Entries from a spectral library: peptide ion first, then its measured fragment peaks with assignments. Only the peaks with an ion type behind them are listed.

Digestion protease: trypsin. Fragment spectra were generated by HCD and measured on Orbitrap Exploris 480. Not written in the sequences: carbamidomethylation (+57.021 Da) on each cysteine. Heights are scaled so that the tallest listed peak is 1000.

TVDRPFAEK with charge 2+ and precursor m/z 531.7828
120.081 <99> imm(F)
129.102 <1000> y1-H2O
130.086 <463> y1-NH3
147.112 <965> y1
173.128 <663> a2
201.123 <126> b2
258.145 <425> y2-H2O
276.155 <74> y2
347.192 <60> y3
472.250 <105> b4
522.778 <62> precursor-H2O++
716.369 <88> b6
747.413 <78> y6
759.415 <179> a7
787.408 <270> b7
844.431 <68> y7-H2O
845.418 <73> y7-NH3
862.441 <331> y7
888.455 <228> a8
916.451 <407> b8
961.506 <61> y8
How sure: 99%

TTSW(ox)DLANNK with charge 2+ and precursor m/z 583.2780
129.102 <365> y1-H2O
130.086 <817> y1-NH3
147.113 <107> y1
175.107 <1000> a2
185.092 <453> b2-H2O
203.102 <486> b2
244.129 <87> y2-NH3
261.155 <216> y2
262.119 <98> int SW(ox)-CO
272.124 <195> b3-H2O
290.113 <111> int SW(ox)
358.172 <96> y3-NH3
375.198 <338> y3
405.140 <146> int SW(ox)D
429.707 <147> y7-H2O++
446.235 <442> y4
559.319 <385> y5
674.346 <598> y6
858.413 <116> y7-H2O
876.418 <200> y7
946.428 <72> y8-NH3
963.451 <705> y8
How sure: 90%

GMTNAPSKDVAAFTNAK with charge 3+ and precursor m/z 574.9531
120.081 <567> imm(F)
129.102 <754> y1-H2O
130.086 <157> y1-NH3
147.112 <277> y1
161.074 <728> a2
189.069 <416> b2
216.097 <558> int TN
218.150 <286> y2
287.134 <220> int TNA
313.187 <209> int PSK
315.166 <137> y3-NH3
332.192 <266> y3
428.212 <223> int PSKD
433.239 <568> y4
532.789 <160> y10++
580.308 <790> y5
598.320 <174> int PSKDVA
624.832 <873> y12++
651.345 <1000> y6
660.352 <294> y13++
722.382 <981> y7
767.894 <369> y15++
821.451 <178> y8
902.401 <388> b9
936.474 <367> y9
1151.600 <161> y11
1248.656 <179> y12
How sure: 99%

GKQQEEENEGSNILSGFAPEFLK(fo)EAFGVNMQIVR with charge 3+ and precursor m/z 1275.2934
120.081 <220> imm(F)
175.119 <224> y1
186.124 <90> b2
227.103 <192> int PE
274.188 <193> y2
374.172 <232> int PEF
387.272 <165> y3
487.255 <138> int PEFL
515.331 <111> y4
643.344 <132> int PEFLK(fo)
646.371 <158> y5
722.323 <115> b13++
760.415 <649> y6
772.390 <245> int PEFLK(fo)E
859.482 <204> y7
916.504 <1000> y8
953.499 <330> y16++
989.017 <109> y17++
1063.572 <909> y9
1072.452 <120> b9
1134.610 <629> y10
1263.649 <668> y11
1419.745 <596> y12
1443.633 <237> b13
1532.825 <301> y13
1556.715 <214> b14
1679.893 <160> y14
1847.847 <119> b17
1905.990 <605> y16
1918.881 <354> b18
1977.013 <159> y17
How sure: 90%

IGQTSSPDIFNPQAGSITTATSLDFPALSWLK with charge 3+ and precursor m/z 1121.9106
120.081 <205> imm(F)
147.113 <185> y1
159.092 <157> imm(W)
226.118 <386> int PQ
260.197 <246> y2
354.177 <162> int PQAG
446.277 <187> y3
533.309 <522> y4
556.271 <155> b6-H2O
574.279 <271> b6
587.282 <200> int PDIFN
646.393 <142> y5
814.482 <1000> y7
899.444 <445> b9
961.551 <650> y8
1028.504 <164> b10-H2O
1046.515 <400> b10
1076.574 <979> y9
1142.543 <225> b11-H2O
1160.555 <689> b11
1189.663 <576> y10
1276.692 <577> y11
1377.741 <810> y12
1448.790 <315> y13
1549.821 <239> y14
1582.747 <211> b16-H2O
1650.866 <345> y15
1651.869 <402> y15 isotope
How sure: 99%